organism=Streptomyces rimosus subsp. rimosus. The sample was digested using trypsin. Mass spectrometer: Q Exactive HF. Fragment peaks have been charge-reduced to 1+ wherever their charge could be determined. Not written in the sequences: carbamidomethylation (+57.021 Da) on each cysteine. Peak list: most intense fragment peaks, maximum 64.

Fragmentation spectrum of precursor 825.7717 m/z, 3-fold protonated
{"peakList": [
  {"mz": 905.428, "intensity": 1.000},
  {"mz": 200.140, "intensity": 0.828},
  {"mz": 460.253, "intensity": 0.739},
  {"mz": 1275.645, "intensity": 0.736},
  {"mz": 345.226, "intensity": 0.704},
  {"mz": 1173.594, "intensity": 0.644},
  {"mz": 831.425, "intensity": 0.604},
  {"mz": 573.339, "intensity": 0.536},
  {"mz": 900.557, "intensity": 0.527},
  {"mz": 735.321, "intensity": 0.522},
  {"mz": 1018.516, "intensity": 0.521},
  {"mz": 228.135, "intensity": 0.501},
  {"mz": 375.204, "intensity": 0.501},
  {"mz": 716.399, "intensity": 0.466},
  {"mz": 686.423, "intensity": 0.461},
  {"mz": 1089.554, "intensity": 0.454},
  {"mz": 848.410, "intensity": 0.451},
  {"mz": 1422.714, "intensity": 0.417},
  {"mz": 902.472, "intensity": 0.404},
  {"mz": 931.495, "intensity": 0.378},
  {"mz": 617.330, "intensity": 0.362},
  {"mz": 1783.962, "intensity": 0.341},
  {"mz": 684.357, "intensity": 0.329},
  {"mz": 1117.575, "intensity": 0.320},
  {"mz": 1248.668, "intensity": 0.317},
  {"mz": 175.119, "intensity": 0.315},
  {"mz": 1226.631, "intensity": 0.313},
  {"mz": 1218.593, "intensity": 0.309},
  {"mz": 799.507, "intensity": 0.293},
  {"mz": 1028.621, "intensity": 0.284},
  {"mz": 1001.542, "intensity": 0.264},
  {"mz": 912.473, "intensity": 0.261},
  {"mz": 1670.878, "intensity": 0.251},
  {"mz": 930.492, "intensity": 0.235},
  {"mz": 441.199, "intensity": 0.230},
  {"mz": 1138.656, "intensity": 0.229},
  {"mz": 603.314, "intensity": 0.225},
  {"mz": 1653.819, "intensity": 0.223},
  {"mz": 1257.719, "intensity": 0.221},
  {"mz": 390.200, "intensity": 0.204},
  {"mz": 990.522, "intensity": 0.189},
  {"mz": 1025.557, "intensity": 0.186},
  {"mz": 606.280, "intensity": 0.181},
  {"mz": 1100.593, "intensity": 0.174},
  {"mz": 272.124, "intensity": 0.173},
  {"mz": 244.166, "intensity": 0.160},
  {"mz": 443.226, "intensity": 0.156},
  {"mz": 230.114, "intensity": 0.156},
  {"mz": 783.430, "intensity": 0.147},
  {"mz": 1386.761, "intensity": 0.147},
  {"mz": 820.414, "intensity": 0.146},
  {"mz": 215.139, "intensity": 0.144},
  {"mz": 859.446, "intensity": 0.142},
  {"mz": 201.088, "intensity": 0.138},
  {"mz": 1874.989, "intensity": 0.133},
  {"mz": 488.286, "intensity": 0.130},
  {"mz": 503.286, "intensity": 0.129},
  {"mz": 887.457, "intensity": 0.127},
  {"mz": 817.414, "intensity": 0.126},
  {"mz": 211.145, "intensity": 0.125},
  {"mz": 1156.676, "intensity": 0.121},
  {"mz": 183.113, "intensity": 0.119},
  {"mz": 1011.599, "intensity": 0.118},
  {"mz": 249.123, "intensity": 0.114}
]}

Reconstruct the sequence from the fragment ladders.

Precursor m/z = 825.7717, charge = 3+, neutral mass = 2474.293 Da.

y ladder, starting at 19.018 for water plus a proton, read from the C-terminus:
y1 175.119: +156.101 = R
y3 345.226: +170.107 = a gap that fits A + V, or G + L/I (order open)
y4 460.253: +115.027 = tentatively D
y5 573.339: +113.086 = L/I
y6 686.423: +113.084 = L/I
y7 799.507: +113.084 = L/I
y8 900.557: +101.050 = T
y9 1028.621: +128.064 = Q
y10 1156.676: +128.055 = Q
y11 1257.719: +101.043 = T
y12 1386.761: +129.042 = E
The whole peptide (MH+) lies 1088.54 above the last y ion, matching a gap that this step does not resolve

b series (read from the N-terminus; start 1.007, a proton):
b? 606.280: +605.273 = a gap that this step does not resolve
b? 735.321: +129.041 = E
b? 848.410: +113.089 = L/I
b? 905.428: +57.018 = G
b? 1018.516: +113.088 = L/I
b? 1089.554: +71.038 = A
b? 1218.593: +129.039 = E

Partial sequence: <605.273>ELGLAETQQTLLL<115.027><170.107>R. Read L as L or I.

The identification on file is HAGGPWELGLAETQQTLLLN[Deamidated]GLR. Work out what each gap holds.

- HAGGPW: calculated 605.271, observed 605.273
- N[Deamidated]: calculated 115.027, observed 115.027
- GL: calculated 170.106, observed 170.107
Whole peptide: calculated 2474.292 Da, measured 2474.293.

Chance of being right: 99%
What each peak is: y1 (175.119); y3 (345.226); y4 (460.253); y5 (573.339); y6 (686.423); y7 (799.507); y8 (900.557); y9 (1028.621); y10 (1156.676); y11 (1257.719); y12 (1386.761); b6 (606.280); b7 (735.321); b8 (848.410); b9 (905.428); b10 (1018.516); b11 (1089.554); b12 (1218.593); y4-NH3 (443.226); y9-NH3 (1011.599); y10-H2O (1138.656); a8 (820.414); a10 (990.522); internal-AE (201.088); internal-TL (215.139); internal-TQ (230.114)